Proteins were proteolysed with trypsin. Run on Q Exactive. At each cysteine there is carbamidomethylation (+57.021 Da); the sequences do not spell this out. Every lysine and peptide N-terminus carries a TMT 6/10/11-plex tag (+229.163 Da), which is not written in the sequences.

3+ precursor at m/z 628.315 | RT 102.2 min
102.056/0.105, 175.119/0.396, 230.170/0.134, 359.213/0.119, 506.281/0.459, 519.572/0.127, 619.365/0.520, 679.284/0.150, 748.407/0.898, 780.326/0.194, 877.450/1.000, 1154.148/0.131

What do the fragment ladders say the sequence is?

From precursor m/z 628.315 and charge 3+, the neutral mass comes to 1881.923 Da.

y-ion series, C-terminus onward, starting at 19.018 (water plus a proton):
y1 175.119: +156.101 = R
y ion 679.284: +504.165 = residues not identified by this step
y ion 780.326: +101.042 = T
The last y ion falls 1102.60 short of MH+, which corresponds to residues not identified by this step

b series, read from the N-terminus, beginning at a proton (1.007):
b1 359.213: +358.206 = E with the terminal +229.16
b2 506.281: +147.068 = F
b3 619.365: +113.084 = L/I
b4 748.407: +129.042 = E
b5 877.450: +129.043 = E

The complement of y 780.326 lies 226.16 from b 877.450: perhaps L/I + L/I

The steps fix EFLEE<226.16>T<504.165>R, where a mass stands for residues that they leave open. Read L as L or I.

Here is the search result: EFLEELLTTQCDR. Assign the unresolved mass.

- LL: calculated 226.168, observed 226.16
- TQC(cam)D: calculated 504.164, observed 504.165
Peptide mass: 1881.935 Da (calculated).

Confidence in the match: near certain, 99%
Identified fragments: imm E = 102.056; y(1) = 175.119; whole tag = 230.170; b(1) = 359.213; b(2) = 506.281; b(3) = 619.365; y(5) = 679.284; b(4) = 748.407; y(6) = 780.326; b(5) = 877.450